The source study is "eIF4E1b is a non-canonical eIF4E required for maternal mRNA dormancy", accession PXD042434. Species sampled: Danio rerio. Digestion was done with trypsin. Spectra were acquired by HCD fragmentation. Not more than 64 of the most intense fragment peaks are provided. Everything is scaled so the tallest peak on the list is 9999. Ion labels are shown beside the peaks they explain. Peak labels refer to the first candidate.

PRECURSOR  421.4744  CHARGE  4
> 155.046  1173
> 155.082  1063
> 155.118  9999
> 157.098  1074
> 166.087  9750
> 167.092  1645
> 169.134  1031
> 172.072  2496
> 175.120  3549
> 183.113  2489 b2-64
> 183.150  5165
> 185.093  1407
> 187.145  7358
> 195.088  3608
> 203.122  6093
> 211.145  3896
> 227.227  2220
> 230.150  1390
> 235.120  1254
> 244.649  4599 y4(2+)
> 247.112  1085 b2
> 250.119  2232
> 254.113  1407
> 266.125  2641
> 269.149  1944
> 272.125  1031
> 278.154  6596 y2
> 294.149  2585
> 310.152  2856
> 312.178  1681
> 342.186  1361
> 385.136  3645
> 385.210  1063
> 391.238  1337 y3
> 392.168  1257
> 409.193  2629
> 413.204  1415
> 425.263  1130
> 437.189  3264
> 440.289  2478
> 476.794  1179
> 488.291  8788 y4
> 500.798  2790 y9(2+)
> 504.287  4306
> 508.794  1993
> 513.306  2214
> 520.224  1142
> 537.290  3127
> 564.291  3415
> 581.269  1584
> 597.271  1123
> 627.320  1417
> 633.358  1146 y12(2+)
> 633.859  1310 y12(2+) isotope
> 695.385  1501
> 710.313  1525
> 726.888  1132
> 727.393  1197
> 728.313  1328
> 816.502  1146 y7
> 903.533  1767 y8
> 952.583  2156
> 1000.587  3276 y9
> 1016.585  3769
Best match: VM(ox)GNAGHPSSLKPIMK
Estimated probability: 99%
Molecular formula: C72H123N21O21S2; Calculated mass: 1681.8644 Da; Precursor error: +2.4 ppm; Cleavages seen: 8 of 15; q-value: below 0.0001; Observed mass: 1681.868 Da; Order not shown by the fragments: V1-M2, G3-N4, A5-H7, S10-K12, M15-K16